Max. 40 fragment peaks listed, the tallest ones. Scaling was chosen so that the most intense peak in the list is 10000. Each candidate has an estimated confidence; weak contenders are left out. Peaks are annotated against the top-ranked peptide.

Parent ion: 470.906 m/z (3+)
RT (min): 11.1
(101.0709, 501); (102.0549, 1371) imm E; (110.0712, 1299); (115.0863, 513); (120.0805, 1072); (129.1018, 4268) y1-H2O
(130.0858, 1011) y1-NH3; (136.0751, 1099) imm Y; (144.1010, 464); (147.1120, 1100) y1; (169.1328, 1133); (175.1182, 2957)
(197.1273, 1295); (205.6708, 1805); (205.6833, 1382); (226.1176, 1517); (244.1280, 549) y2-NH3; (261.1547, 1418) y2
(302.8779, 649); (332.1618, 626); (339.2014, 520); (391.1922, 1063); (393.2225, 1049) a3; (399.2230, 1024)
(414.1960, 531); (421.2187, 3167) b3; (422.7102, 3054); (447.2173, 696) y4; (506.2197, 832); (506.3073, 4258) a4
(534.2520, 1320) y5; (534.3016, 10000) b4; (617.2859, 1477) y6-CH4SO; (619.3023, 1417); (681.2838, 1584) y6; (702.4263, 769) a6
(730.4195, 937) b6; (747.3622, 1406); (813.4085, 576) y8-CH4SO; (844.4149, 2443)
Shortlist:
1. RTYIPVM[+15.9949]SGENK - 0.99
Mods: oxidation on M7
Molecular formula: C60H99N17O20S
Matched intensity: 57%
Cleavages seen: 7 of 11
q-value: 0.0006
Order not fixed by the main ion series: R1-Y3, P5-V6, G9-E10

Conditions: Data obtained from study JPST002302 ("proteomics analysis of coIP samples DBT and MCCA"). Sample origin: Mus musculus. The digest was prepared with trypsin. Spectra were acquired by HCD fragmentation; the instrument was Q Exactive.